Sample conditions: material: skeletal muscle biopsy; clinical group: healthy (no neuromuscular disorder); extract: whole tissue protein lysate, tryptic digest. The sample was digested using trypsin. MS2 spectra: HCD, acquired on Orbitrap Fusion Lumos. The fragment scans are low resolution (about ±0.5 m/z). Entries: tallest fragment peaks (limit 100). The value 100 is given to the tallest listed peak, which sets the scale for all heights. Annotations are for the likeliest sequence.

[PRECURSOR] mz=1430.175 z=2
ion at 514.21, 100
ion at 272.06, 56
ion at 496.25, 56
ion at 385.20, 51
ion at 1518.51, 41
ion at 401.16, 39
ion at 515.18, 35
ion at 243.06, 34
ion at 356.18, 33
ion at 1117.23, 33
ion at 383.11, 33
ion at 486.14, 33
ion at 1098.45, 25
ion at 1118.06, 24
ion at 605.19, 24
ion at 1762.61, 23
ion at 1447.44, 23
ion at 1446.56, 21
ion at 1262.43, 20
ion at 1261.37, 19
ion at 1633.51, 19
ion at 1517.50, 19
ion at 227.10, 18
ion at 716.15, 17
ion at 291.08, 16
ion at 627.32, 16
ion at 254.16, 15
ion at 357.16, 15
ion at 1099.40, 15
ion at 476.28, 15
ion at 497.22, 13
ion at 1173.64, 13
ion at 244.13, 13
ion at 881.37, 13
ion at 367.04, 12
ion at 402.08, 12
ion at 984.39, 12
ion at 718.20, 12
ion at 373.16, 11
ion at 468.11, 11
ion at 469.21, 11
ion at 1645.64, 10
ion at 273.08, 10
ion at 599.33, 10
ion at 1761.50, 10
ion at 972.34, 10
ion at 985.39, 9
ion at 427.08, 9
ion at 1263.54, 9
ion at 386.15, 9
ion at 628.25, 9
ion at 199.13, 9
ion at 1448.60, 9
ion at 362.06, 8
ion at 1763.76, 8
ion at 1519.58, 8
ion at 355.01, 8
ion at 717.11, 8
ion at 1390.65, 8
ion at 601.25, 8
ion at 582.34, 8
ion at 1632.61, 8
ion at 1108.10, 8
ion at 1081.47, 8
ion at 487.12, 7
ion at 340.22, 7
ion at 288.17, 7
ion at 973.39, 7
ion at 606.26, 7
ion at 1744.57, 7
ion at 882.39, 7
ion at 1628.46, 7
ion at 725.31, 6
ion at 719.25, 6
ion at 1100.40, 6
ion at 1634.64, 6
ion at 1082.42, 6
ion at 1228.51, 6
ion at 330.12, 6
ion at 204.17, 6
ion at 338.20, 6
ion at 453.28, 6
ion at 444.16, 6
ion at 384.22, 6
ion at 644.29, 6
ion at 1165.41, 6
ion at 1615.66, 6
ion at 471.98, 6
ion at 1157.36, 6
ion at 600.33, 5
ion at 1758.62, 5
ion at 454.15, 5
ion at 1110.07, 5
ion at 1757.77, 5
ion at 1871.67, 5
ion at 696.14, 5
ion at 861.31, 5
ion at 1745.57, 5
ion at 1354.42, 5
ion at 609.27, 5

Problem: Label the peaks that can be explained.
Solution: b5 514.21 | b3 272.06 | b5-H2O 496.25 | b4 385.20 | b5 isotope 515.18 | y21++ 1117.23 | a5 486.14 | y10 or b11 1098.45 | y6 605.19 | y13 isotope 1447.44 | y13 1446.56 | y11 1261.37 | y14 1517.50 | y3 291.08 | b6 627.32 | b3-H2O 254.16 | y5 476.28 | b5-H2O isotope 497.22 | y22++ 1173.64 | y8 881.37 | b4-H2O 367.04 | y9 984.39 | y7 718.20 | a6 599.33 | y18-H2O++ 972.34 | y9 isotope 985.39 | b4 isotope 386.15 | y4 362.06 | y15 1632.61 | y6 isotope 606.26 | y16-NH3 1744.57 | y8 isotope 882.39 | y7 isotope 719.25 | y2 204.17 | y15-NH3 1615.66 | y16-NH3 isotope 1745.57 | b6-H2O 609.27

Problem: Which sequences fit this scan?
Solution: SAILEIPSSTVEDAGQYNCYIENASGK - confident, 99%

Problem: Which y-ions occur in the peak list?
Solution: y2, y3, y4, y5, y6, y7, y8, y9, y11, y13, y14, y15, y21 and y22.

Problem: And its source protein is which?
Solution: Titin (TTN, Q8WZ42), residues 8849 to 8875.